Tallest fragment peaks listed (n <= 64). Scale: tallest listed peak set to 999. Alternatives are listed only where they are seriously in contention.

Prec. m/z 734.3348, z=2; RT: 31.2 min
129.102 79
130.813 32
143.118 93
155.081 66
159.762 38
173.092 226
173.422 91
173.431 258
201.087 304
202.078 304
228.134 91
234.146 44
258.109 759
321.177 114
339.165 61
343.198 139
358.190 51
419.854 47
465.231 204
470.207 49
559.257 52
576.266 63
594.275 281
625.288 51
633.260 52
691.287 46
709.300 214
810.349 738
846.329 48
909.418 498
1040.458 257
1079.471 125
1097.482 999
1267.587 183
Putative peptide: AEGLGMVTDEGSSSK (0.99)
Elemental formula: C58H98N16O26S | Error: -0.6 ppm | Explained intensity: 80% | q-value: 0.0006 | Species: Salmo salar | Measured neutral mass: 1466.655 Da
Ions assigned: 129.102 y1-H2O, 173.092 a2, 201.087 b2, 228.134 int. GLG, 234.146 y2, 258.109 b3, 321.177 y3, 465.231 y5, 559.257 b6, 576.266 y6-H2O, 594.275 y6, 625.288 y13-H2O 2+, 691.287 y7-H2O, 709.300 y7, 810.349 y8, 909.418 y9, 1040.458 y10, 1079.471 y11-H2O, 1097.482 y11, 1267.587 y13

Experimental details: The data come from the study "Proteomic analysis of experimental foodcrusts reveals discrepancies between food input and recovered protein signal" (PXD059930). Proteins were proteolysed with trypsin. Mass spectrometer: Orbitrap Fusion. Fragmentation method: HCD.